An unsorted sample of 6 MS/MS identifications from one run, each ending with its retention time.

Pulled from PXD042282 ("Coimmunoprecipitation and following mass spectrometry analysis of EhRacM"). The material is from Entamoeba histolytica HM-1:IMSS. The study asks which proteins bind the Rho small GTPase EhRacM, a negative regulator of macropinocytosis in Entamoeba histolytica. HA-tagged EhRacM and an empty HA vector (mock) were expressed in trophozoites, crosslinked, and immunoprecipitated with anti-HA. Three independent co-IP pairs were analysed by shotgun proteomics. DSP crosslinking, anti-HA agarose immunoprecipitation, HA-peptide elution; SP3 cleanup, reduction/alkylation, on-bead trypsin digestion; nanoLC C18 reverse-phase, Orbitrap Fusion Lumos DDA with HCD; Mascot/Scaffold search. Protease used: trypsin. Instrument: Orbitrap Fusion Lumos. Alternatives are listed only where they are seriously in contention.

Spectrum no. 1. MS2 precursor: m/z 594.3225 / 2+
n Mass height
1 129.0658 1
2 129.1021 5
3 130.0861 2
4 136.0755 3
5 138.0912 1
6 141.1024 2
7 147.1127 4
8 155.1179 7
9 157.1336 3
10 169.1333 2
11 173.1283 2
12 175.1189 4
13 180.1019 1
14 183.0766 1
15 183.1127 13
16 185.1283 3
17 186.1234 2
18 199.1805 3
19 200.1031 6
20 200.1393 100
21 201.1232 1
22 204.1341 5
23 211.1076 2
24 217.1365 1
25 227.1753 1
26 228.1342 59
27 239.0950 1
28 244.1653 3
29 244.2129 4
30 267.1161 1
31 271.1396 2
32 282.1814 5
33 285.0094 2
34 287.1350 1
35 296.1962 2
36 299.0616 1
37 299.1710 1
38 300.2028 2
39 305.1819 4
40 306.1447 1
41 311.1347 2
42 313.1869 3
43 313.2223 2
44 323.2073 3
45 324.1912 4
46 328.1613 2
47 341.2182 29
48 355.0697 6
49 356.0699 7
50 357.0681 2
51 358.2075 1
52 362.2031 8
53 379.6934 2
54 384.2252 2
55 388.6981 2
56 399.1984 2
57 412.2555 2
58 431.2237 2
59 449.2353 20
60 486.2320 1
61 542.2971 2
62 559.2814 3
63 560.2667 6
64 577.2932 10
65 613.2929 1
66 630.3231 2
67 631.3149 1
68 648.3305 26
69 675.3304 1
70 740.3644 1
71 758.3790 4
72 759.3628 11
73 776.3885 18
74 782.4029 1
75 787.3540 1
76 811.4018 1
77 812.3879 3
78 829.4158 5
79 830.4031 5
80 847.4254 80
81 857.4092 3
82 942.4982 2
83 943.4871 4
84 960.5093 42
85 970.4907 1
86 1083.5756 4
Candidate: NLIAQAQSGTGK
Reliability: confident, 99%
Not ruled out: none found
Peaks accounted for: a2 = 200.14 | y9 = 847.43 | b2 = 228.13 | y10 = 960.51 | b3 = 341.22 | y7 = 648.33 | y5 = 449.24 | y8 = 776.39 | y8-17 = 759.36 | y6 = 577.29 | y4 = 362.20 | y6-17 = 560.27 | int AQ = 200.10 | y2 = 204.13 | y1-18 = 129.10 | y9-17 = 830.40 | y9-18 = 829.42 | y1 = 147.11 | y3 = 305.18 | y8-18 = 758.38 | b3-17 = 324.19 | y10-17 = 943.49 | int IA = 185.13 | int IA-28 = 157.13 | b3-18 = 323.21 | int LI-28 = 199.18 | y6-18 = 559.28 | int IAQ = 313.19 | y1-17 = 130.09 | y8-18^2 = 379.69 | y10-18 = 942.50 | y7-18 = 630.32 | b4 = 412.26 | int AQAQ = 399.20 | y5-18 = 431.22 | int IAQA = 384.23 | a3 = 313.22 | int QAQ = 328.16 | y2-18 = 186.12 | y8^2 = 388.70 | int AQA = 271.14 | b2-17 = 211.11 | int LI = 227.18 | int AQS = 287.14
tR = 37.7 min

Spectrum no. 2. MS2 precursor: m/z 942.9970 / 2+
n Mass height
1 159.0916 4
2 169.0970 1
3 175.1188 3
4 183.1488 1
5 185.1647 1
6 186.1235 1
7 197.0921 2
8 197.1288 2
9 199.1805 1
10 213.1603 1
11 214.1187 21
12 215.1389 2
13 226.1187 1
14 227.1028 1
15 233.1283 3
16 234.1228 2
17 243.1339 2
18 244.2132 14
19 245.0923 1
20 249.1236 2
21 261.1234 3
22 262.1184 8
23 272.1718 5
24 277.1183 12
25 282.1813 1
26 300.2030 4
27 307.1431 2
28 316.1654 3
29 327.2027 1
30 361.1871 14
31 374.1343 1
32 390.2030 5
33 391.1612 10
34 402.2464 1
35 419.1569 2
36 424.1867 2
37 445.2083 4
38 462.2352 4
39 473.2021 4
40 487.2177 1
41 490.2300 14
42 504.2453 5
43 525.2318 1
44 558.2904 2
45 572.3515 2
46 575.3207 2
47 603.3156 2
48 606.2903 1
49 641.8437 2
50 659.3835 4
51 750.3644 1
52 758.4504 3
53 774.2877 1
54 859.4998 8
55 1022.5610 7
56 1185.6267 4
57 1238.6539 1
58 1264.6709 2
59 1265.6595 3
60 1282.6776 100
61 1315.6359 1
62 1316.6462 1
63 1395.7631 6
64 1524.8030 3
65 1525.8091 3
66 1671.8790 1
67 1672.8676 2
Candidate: VNFEIPYYTVSGLQVR
Reliability: confident, 99%
Not ruled out: none found
Peaks accounted for: y11 = 1282.68 | b2 = 214.12 | b4 = 490.23 | b3 = 361.19 | int FE = 277.12 | int NFE = 391.16 | int NF = 262.12 | y8 = 859.50 | y9 = 1022.56 | y12 = 1395.76 | int NFEI = 504.25 | int FEI = 390.20 | y6 = 659.38 | y10 = 1185.63 | b4-17 = 473.20 | a4 = 462.24 | int PY = 261.12 | y11-17 = 1265.66 | y1 = 175.12 | y13+i = 1525.81 | int PY-28 = 233.13 | y7 = 758.45 | y13 = 1524.80 | b2-17 = 197.09 | int EI-28 = 215.14 | y5 = 572.35 | int NF-28 = 234.12 | a5 = 575.32 | b5 = 603.32 | y11-18 = 1264.67 | int FE-28 = 249.12 | int PYY = 424.19 | int EI = 243.13 | y11^2 = 641.84 | a2 = 186.12 | y3 = 402.25 | y14 = 1671.88 | int PYYT = 525.23
tR = 79.8 min

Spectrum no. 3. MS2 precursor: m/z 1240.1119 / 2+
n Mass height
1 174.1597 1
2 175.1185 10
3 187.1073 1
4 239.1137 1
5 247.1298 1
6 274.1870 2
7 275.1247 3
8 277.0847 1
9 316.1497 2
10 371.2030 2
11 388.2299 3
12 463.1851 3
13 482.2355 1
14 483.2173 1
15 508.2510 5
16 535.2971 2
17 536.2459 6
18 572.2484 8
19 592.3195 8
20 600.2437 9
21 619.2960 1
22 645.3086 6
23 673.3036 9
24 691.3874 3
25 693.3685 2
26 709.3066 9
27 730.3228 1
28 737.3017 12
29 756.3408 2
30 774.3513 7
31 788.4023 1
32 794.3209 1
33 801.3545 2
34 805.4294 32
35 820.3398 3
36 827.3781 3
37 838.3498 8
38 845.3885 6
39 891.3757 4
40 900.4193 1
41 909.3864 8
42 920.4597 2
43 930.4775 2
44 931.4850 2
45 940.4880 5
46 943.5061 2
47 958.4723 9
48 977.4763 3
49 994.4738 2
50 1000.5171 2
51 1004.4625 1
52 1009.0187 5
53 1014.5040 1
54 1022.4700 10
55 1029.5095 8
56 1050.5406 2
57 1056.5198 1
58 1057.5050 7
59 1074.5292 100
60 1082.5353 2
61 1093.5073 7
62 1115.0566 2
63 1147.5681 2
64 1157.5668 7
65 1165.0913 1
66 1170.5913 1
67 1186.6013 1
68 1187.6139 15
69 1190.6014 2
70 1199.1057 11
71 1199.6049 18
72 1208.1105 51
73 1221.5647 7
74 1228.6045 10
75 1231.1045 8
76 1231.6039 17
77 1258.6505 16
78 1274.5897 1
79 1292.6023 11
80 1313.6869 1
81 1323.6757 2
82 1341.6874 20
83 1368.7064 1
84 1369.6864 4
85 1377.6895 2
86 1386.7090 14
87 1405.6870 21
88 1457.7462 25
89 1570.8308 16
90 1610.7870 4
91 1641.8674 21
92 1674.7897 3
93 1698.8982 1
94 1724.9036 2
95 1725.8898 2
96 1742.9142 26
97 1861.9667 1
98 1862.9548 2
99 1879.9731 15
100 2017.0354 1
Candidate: SVEM(+15.99)HHTALAQAIPGDNVGFNVR
Reliability: confident, 99%
Not ruled out: none found
Peaks accounted for: y10 = 1074.53 | prec-64^2 = 1208.11 | y7 = 805.43 | y17 = 1742.91 | y14 = 1457.75 | y16 = 1641.87 | b13 = 1405.69 | b13-64 = 1341.69 | prec-17^2 = 1231.60 | y15 = 1570.83 | y12 = 1258.65 | y18 = 1879.97 | y11 = 1187.61 | y13 = 1386.71 | b6 = 737.30 | b12 = 1292.60 | b9 = 1022.47 | y1 = 175.12 | b12-64 = 1228.60 | b9-64 = 958.47 | b5 = 600.24 | b6-64 = 673.30 | a6 = 709.31 | prec-18^2 = 1231.10 | b7 = 838.35 | b8 = 909.39 | a5 = 572.25 | y5 = 592.32 | b10-64 = 1029.51 | b10 = 1093.51 | b7-64 = 774.35 | b11 = 1221.56 | y10-17 = 1057.51 | b11-64 = 1157.57 | b5-64 = 536.25 | b8-64 = 845.39 | y19^2 = 1009.02 | y18^2 = 940.49 | b8-18 = 891.38 | y13-17 = 1369.69 | b16-64 = 1610.79 | y9 = 977.48 | b16 = 1674.79 | int HH = 275.12 | b7-18 = 820.34 | y6 = 691.39 | y3 = 388.23 | b4 = 463.19 | y17-17 = 1725.89 | y20^2 = 1082.54 | y2 = 274.19 | b3 = 316.15 | y20-64^2 = 1050.54 | y18-18^2 = 931.49 | a13 = 1377.69 | y18-17 = 1862.95 | y17-18 = 1724.90 | a9 = 994.47 | y8 = 920.46 | y3-17 = 371.20 | y4 = 535.30 | b9-18 = 1004.46 | y19 = 2017.04 | y18-18 = 1861.97 | y10-18 = 1056.52 | int HT = 239.11 | int HH-28 = 247.13 | y13-18 = 1368.71 | b2 = 187.11 | y11-17 = 1170.59 | y7-17 = 788.40 | int EM(+15.99) = 277.08 | b12-18 = 1274.59 | int PGDNV = 483.22
tR = 56.1 min

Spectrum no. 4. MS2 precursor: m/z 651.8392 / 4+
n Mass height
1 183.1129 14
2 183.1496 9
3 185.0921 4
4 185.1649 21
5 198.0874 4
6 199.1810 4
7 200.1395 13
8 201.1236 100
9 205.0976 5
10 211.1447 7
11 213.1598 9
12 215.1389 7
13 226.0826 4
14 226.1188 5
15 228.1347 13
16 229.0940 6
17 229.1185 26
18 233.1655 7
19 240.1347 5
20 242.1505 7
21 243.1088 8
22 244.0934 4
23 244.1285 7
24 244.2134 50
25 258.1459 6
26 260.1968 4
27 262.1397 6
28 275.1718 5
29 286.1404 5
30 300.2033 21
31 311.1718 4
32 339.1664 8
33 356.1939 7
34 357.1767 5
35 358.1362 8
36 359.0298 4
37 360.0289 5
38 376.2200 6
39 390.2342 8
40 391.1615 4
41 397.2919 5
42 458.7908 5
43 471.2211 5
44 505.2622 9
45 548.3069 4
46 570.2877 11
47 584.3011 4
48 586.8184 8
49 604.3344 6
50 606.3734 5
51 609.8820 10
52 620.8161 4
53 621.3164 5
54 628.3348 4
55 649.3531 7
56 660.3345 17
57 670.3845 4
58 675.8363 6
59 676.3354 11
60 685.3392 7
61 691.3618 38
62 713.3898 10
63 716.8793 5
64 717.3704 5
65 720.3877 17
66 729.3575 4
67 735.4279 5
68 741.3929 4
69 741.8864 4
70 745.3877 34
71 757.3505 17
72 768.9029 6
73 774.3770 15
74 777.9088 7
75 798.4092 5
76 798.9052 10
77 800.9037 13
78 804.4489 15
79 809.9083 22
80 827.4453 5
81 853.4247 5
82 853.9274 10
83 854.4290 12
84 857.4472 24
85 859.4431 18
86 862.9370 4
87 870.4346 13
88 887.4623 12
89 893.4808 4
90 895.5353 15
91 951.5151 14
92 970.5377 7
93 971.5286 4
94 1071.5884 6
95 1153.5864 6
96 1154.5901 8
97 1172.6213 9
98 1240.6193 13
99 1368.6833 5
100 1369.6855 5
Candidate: VINNEFGIVEGLM(+15.99)TTIHATTATQK
Reliability: confident, 99%
Not ruled out: none found
Peaks accounted for: y14^2 = 745.39 | y8 = 857.45 | y15^2 = 809.91 | a2 = 185.16 | y16^2 = 859.44 | y12^2 = 660.33 | b7-17 = 757.35 | y7 = 720.39 | b7 = 774.38 | b8-17 = 870.43 | y15-18^2 = 800.90 | b8 = 887.46 | b5 = 570.29 | y14-64^2 = 713.39 | y11 = 1172.62 | b2 = 213.16 | y11^2 = 586.82 | int NNE = 358.14 | b11-18 = 1154.59 | y9 = 970.54 | y15-64^2 = 777.91 | y6 = 649.35 | y2-17 = 258.15 | y10 = 1071.59 | y3 = 376.22 | y13^2 = 716.88 | int INNE = 471.22 | y2 = 275.17 | int VEG = 286.14 | y16-64^2 = 827.45 | y12-64^2 = 628.33 | int NEF = 391.16 | y5 = 548.31
tR = 77.5 min

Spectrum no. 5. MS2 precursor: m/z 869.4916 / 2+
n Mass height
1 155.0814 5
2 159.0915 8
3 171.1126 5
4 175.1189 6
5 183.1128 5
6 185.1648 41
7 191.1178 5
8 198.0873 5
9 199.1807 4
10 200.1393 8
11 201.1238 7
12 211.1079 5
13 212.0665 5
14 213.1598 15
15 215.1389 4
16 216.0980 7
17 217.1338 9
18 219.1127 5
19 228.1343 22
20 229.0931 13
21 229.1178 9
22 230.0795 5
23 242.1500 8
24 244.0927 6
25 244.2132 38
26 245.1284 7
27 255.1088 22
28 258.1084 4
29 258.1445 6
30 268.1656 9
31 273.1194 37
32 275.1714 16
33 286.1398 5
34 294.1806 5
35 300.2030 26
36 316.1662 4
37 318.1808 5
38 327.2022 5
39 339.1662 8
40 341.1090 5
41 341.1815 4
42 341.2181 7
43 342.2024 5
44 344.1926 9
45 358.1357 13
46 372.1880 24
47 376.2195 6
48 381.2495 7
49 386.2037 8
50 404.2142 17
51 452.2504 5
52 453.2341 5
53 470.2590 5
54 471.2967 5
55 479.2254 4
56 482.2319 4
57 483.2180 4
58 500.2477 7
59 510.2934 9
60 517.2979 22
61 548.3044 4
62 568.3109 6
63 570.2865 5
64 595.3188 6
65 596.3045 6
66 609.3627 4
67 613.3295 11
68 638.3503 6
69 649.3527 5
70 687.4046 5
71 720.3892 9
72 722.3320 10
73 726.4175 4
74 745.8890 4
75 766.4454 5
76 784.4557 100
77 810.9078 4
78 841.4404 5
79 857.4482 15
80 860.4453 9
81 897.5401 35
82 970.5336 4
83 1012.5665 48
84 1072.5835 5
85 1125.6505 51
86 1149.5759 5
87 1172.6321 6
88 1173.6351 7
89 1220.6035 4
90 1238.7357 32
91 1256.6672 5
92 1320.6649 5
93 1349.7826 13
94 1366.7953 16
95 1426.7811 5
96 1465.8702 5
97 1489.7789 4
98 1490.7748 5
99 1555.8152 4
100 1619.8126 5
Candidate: GSQVQLLDLPGIIEGAK
Reliability: confident, 99%
Not ruled out: none found
Peaks accounted for: y8 = 784.46 | y11 = 1125.65 | y10 = 1012.57 | b3 = 273.12 | y9 = 897.54 | y12 = 1238.74 | b4 = 372.19 | b3-18 = 255.11 | int QV = 228.13 | y5 = 517.30 | y4 = 404.21 | y3 = 275.17 | y13 = 1366.80 | b6 = 613.33 | a4 = 344.19 | int LD = 229.12 | int LPG = 268.17 | int PGIIE = 510.29 | y2-18 = 200.14 | y4-18 = 386.20 | int QL = 242.15 | int LPGI = 381.25 | int SQ = 216.10 | b5 = 500.25 | y2-17 = 201.12 | int VQL = 341.22 | b6-17 = 596.30 | b6-18 = 595.32 | y3-17 = 258.14 | int GI = 171.11 | b8 = 841.44 | int SQ-18 = 198.09 | y7 = 687.40 | int QLLD = 470.26 | y14 = 1465.87 | int PG = 155.08 | int LLD = 342.20 | y8-18 = 766.45 | int EGA = 258.11 | b5-18 = 482.23 | b5-17 = 483.22 | b7 = 726.42
Probable second peptide in the scan: VINNEFGIVEGLM(+15.99)TTIHATTATQK/3 at m/z 868.78, with b2 = 213.16 | b3 = 327.20 | y3 = 376.22 | y5 = 548.30 | b5 = 570.29 | y6 = 649.35 | y7 = 720.39 | y8 = 857.45 | y9 = 970.53 | y11 = 1172.63
tR = 83.8 min

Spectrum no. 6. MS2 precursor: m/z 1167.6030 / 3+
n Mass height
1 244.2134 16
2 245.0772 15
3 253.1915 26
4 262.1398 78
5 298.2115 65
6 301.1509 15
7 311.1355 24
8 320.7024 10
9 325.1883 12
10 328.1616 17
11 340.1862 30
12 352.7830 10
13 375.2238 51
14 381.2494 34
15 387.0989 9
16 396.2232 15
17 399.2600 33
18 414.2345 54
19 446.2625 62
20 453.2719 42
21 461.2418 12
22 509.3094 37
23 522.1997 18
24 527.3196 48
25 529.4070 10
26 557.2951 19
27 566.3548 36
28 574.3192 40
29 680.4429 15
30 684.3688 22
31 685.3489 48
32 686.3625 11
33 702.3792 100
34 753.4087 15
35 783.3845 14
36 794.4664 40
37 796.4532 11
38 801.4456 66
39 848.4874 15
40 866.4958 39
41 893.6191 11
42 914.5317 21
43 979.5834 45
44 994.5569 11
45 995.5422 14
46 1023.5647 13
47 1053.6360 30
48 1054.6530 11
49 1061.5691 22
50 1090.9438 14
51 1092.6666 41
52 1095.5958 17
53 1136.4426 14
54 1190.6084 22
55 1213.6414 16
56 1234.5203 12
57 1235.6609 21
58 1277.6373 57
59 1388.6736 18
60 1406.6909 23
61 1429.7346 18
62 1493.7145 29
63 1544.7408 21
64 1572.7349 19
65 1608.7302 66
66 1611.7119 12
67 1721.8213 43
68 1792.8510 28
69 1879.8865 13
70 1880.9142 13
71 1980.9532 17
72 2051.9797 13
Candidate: ALITQPELLILDEATSALDSESEM(+15.99)IVQQAIDK
Reliability: confident, 99%
Not ruled out: none found
Peaks accounted for: y6 = 702.38 | y2 = 262.14 | y14 = 1608.73 | y7 = 801.45 | b3 = 298.21 | y4 = 446.26 | y11 = 1277.64 | y3 = 375.22 | b5 = 527.32 | y6-17 = 685.35 | b9 = 979.58 | y15 = 1721.82 | int PELL = 453.27 | b10 = 1092.67 | y5 = 574.32 | b8 = 866.50 | b5-18 = 509.31 | int PELLI = 566.35 | b4-18 = 381.25 | b4 = 399.26 | int PEL = 340.19 | y13 = 1493.71 | y16 = 1792.85 | y12 = 1406.69 | y10 = 1190.61 | y9 = 1061.57 | y6-18 = 684.37 | y8 = 914.53 | y14-64 = 1544.74 | y5-17 = 557.30 | y12-18 = 1388.67 | y18 = 1980.95 | int QQA = 328.16 | y11-64 = 1213.64 | int DE = 245.08 | b7 = 753.41 | b8-18 = 848.49 | y19 = 2051.98 | y17 = 1879.89
tR = 93.0 min